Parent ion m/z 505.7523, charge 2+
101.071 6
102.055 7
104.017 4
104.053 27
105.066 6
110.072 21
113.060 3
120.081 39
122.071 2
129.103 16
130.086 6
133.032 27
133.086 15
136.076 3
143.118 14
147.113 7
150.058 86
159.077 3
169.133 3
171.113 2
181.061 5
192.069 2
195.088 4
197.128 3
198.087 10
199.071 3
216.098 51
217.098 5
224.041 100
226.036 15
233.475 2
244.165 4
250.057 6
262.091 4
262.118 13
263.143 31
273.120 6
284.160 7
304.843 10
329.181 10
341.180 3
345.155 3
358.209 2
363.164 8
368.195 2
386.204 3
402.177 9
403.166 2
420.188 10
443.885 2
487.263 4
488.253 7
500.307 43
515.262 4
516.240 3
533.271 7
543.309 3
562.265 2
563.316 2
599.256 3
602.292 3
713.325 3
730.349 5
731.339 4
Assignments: 150.058 y1, 263.143 y2, 262.118 b2, 363.164 b3, 420.188 b4, 533.271 b5, 345.155 b3-H2O, 402.177 b4-H2O, 403.166 b4-NH3, 515.262 b5-H2O, 516.240 b5-NH3, 602.292 b6-H2O, 730.349 b7-H2O, 731.339 b7-NH3, 273.120 int NTG, 329.181 int ISQ, 386.204 int NTGI, 101.071 immonium Q, 104.053 immonium M, 120.081 immonium F
Leading candidate: FNTGISQLM
Match probability: 0.99
Modified residues: none | Theoretical neutral mass: 1009.4903 Da | Share of listed intensity explained: 38% | Protein match: Leucine--tRNA ligase (leuS, P36430) | Taxon: Bacillus subtilis | Precursor neutral mass: 1009.490 Da | Termini: one end was not made by the enzyme

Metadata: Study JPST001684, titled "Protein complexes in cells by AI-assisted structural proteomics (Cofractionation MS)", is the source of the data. The biological material was derived from Bacillus subtilis subsp. subtilis str. 168. The proteins had been digested by trypsin. Measurements were performed with Q Exactive as the instrument.